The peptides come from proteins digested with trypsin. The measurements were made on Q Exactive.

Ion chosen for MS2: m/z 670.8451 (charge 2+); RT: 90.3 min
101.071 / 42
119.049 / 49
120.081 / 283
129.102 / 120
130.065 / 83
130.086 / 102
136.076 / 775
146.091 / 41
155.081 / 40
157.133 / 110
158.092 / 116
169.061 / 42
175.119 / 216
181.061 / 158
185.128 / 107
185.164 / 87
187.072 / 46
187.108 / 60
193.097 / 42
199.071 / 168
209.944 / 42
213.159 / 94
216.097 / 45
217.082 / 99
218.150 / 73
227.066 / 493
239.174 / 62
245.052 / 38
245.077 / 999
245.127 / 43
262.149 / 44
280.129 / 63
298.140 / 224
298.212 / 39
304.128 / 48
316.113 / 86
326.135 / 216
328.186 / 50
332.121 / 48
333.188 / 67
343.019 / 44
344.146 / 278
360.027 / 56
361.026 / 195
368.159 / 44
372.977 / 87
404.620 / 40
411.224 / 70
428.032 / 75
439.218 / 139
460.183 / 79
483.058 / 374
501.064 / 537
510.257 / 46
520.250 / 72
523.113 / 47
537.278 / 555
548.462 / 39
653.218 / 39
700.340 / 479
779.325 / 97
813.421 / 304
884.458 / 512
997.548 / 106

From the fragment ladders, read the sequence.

The 2+ precursor ion, m/z 670.8451, has neutral mass 1339.676 Da.

y-ion ladder, read starting at the C-terminus, from H2O plus a proton (19.018):
y1 175.119: +156.101 = R
y2 262.149: +87.030 = S
y3 333.188: +71.039 = A
y5 537.278: +204.090 = a gap that fits F + G (order open)
y6 700.340: +163.062 = Y
y7 813.421: +113.081 = L/I
y8 884.458: +71.037 = A
y9 997.548: +113.090 = L/I
From the last y ion to the whole peptide (MH+): 343.13 = residues not identified by this step

b ions, from the N-terminus, starting at a proton (1.007):
b2 245.077: +244.070 = a gap that fits D + E, or M(+15.99) + P (order open)
b3 344.146: +99.069 = V

These singly charged ions give only part of the sequence: (244.070 Da)VLALY(204.090 Da)ASR. Leu and Ile weigh the same, so both are written L.

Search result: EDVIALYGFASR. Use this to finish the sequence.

ED weighs 244.070, for the gap of 244.070.
GF weighs 204.090, for the gap of 204.090.
Calculated mass 1339.677 Da; observed 1339.676 Da.

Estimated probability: 99%
Assignments:
175.119,y1
262.149,y2
333.188,y3
537.278,y5
700.340,y6
813.421,y7
884.458,y8
997.548,y9
245.077,b2
344.146,b3
158.092,y1-NH3
245.127,y2-NH3
520.250,y5-NH3
227.066,b2-H2O
326.135,b3-H2O
439.218,b4-H2O
510.257,b5-H2O
217.082,a2
157.133,IA-CO internal
185.128,IA internal
185.164,VI-CO internal
213.159,VI internal
298.212,IAL internal
328.186,DVI internal
368.159,YGF internal
120.081,imm F
136.076,imm Y